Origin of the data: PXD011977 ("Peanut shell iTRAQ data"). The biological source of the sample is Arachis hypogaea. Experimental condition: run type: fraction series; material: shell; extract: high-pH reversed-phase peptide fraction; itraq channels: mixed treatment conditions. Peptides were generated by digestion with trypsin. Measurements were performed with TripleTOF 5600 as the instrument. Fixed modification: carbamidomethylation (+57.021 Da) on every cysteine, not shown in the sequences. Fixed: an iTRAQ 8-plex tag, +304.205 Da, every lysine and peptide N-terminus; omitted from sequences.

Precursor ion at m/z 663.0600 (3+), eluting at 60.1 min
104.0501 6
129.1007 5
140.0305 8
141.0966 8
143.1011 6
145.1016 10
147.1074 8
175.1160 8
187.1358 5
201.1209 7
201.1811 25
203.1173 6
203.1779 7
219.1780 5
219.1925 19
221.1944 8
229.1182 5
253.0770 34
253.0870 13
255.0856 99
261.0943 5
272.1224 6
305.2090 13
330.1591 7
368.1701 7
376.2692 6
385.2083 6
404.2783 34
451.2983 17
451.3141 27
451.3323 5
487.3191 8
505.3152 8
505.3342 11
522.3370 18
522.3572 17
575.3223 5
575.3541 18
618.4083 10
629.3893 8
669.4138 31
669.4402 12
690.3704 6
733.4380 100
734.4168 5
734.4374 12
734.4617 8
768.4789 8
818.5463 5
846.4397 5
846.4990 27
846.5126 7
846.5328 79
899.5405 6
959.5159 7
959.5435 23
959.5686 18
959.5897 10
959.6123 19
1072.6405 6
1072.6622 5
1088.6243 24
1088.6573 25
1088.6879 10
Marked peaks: [(733.4380, "b4"), (846.5328, "b5"), (404.2783, "b1"), (669.4138, "y3"), (451.3141, "y1"), (1088.6573, "b7"), (959.6123, "b6"), (522.3572, "y2"), (734.4374, "b4 isotope"), (505.3342, "b2"), (618.4083, "b3"), (768.4789, "y4"), (487.3191, "b2-H2O"), (104.0501, "immonium M"), (899.5405, "y5")]
Suggested sequence: VTLDLIEMVFAK, 0.99
PTMs: only the fixed ones
Molecular formula: C78[13C]14H155N19[15N]2O24S
Intensity explained: 40%
Bonds covered: 11 of 11
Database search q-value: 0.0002
Residues the ladder does not order: none